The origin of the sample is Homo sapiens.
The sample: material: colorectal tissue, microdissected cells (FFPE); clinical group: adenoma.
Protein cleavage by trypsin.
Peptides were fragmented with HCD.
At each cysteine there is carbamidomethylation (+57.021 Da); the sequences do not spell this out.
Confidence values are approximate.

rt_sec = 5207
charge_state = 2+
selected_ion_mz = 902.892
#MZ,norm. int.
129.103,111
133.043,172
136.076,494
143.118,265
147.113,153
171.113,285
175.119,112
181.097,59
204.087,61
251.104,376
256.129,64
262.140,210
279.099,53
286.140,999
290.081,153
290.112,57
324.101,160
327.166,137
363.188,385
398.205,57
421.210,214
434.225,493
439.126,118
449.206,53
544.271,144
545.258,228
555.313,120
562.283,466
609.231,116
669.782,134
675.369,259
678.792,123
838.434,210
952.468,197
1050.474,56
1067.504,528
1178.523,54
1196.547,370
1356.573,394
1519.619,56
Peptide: VADYCEN[Deamidated]NYIQATDK
P(correct): 90%
Close rivals: VADYCENN[Deamidated]YIQATDK [10%]
The peaks do not settle the modification site.
Modified residues: deamidation on N7
Elemental formula: C76H113N19O30S
From protein: Abl interactor 1 (ABI1, Q8IZP0)
Protein positions: 29-43
Taxon: Homo sapiens
Measured neutral mass: 1803.769 Da
Stretches of unproven order: V1-A2
Assignments (best match):
b3 286.140
y9 1067.504
Imm-Y 136.076
y4 434.225
y5 562.283
y11 1356.573
y3 363.188
internal DY-CO 251.104
y10 1196.547
b2 171.113
a2 143.118
y6 675.369
y5-NH3 545.258
a4 421.210
y2 262.140
y7 838.434
y8 952.468
Imm-C(cam) 133.043
internal YC 324.101
y1 147.113
internal CE 290.081
y5-H2O 544.271
y11-H2O++ 669.782
y11++ 678.792
internal DYC 439.126
b5 609.231
y1-H2O 129.103
y9-NH3 1050.474
b4 449.206
internal DY 279.099